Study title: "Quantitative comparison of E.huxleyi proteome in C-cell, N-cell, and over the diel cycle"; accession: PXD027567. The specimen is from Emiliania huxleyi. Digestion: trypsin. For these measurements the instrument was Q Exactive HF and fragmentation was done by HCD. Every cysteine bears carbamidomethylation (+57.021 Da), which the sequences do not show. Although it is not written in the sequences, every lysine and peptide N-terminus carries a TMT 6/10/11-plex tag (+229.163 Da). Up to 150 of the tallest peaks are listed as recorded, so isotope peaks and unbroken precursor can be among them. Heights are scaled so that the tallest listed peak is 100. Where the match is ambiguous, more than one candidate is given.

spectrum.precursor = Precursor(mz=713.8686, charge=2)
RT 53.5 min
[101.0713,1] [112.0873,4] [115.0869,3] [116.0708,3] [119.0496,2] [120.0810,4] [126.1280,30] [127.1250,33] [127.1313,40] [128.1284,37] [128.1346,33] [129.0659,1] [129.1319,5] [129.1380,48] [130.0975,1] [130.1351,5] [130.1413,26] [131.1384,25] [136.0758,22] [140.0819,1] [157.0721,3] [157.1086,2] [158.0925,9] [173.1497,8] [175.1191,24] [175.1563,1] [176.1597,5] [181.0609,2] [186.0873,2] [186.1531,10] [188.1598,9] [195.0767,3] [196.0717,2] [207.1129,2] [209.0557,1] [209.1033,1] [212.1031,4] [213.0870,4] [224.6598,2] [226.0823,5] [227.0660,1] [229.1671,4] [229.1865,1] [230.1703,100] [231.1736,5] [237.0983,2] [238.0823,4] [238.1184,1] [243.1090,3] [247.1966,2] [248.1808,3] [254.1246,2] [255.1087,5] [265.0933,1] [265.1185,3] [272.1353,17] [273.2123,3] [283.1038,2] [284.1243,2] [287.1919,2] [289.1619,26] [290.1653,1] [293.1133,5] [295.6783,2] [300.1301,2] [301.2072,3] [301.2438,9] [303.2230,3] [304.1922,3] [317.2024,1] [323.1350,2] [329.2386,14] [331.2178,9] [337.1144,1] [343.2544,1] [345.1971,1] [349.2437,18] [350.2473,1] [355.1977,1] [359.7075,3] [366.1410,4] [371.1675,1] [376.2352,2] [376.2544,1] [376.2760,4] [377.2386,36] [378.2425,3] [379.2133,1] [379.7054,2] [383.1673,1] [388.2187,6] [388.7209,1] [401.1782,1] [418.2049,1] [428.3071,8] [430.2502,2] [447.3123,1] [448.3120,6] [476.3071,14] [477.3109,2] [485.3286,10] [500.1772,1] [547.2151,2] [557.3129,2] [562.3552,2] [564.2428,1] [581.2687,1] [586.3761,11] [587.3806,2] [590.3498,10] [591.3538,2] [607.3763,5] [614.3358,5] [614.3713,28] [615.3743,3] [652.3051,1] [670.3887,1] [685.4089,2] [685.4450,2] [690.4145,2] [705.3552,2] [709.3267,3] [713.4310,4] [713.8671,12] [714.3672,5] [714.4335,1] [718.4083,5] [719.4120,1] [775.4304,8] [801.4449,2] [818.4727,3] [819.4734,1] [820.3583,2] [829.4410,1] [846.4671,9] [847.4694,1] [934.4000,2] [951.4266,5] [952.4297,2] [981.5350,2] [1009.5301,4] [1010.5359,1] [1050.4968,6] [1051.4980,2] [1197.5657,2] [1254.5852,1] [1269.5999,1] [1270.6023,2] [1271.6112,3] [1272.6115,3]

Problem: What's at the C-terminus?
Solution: Arginine (R)

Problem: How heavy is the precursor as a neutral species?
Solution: 1425.723 Da. Working: subtract the proton mass 1.00728 from the m/z, then multiply by 2.

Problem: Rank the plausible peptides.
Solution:
#1 FVNQGAYENR 99%

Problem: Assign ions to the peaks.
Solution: imm(Q) (101.07), imm(R-NH3) (112.09), imm(F) (120.08), reporter ion (126.13), reporter ion (127.13), reporter ion (127.13), reporter ion (128.13), reporter ion (128.13), reporter ion (129.13), reporter ion (129.14), reporter ion (130.14), reporter ion (130.14), reporter ion (131.14), imm(Y) (136.08), y1-H2O (157.11), y1-NH3 (158.09), y1 (175.12), whole tag (230.17), whole tag iso1 (231.17), y2-NH3 (272.14), y2 (289.16), y2 iso1 (290.17), internal NQG (300.13), a1 (349.24), a1 iso1 (350.25), internal NQGA (371.17), b1 (377.24), b1 iso1 (378.24), y3-NH3 (401.18), y3 (418.20), a2 (448.31), b2 (476.31), b2 iso1 (477.31), a3 (562.36), y4-NH3 (564.24), y4 (581.27), b3 (590.35), b3 iso1 (591.35), y5 (652.31), a4 (690.41), p-NH3^2 (705.36), y6 (709.33), p^2 (713.87), p^2 iso1 (714.37), b4 (718.41), b4 iso1 (719.41), b5 (775.43), a6 (818.47), a6 iso1 (819.47), y7-NH3 (820.36), b6-NH3 (829.44), b6 (846.47), b6 iso1 (847.47), y8-NH3 (934.40), y8 (951.43), y8 iso1 (952.43), a7 (981.54), b7 (1009.53), b7 iso1 (1010.54), y9 (1050.50), y9 iso1 (1051.50)

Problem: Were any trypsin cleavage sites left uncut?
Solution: It has none.

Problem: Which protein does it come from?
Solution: Vacuolar proton pump subunit B (ATPVB, R1ESF0), residues 438 to 447.